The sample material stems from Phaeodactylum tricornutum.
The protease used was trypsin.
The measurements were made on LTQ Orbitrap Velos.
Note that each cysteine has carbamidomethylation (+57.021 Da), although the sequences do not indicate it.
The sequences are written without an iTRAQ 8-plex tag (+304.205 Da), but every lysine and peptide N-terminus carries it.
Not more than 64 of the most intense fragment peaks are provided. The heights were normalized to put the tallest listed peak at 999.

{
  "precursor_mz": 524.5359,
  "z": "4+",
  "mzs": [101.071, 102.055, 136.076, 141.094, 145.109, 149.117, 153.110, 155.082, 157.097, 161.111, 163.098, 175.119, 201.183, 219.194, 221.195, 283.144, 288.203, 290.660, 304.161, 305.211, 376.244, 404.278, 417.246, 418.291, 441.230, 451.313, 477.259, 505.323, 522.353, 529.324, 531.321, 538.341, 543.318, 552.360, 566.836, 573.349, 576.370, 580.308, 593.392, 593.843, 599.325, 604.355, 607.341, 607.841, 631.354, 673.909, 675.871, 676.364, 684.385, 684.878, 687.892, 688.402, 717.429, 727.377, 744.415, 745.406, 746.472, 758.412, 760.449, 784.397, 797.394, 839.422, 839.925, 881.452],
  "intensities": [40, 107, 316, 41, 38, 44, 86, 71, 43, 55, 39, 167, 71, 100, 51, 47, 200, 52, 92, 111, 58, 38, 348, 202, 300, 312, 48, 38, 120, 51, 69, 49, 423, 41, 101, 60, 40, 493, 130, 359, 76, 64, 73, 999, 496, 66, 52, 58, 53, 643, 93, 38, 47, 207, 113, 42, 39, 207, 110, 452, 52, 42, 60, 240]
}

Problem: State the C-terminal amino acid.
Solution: Arginine, symbol R.

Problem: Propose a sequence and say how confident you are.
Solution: {"IVNRPSNEPGFYLER": "confident"}

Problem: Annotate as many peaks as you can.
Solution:
607.84	b8^2
684.88	b10^2
580.31	y4
784.40	y6
543.32	b7^2
417.25	y3
136.08	imm. Y
441.23	y7^2
881.45	y7
758.41	b11^2
727.38	y5
418.29	b1
175.12	y1
305.21	tag ion
102.06	imm. E
304.16	y2
599.33	b8-NH3^2
155.08	PG internal
839.93	y14^2 isotope
676.36	b10-NH3^2
290.66	y4^2
675.87	b10-H2O^2
839.42	y14^2

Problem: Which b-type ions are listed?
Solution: b1, b7, b8, b10 and b11.

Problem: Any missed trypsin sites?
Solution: No site was missed.

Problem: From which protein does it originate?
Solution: Multifunctional fusion protein (rbcS, Q9TK51), residues 99 to 113.

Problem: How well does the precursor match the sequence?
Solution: Compared with the calculated m/z (524.5364), the error amounts to -1.0 ppm.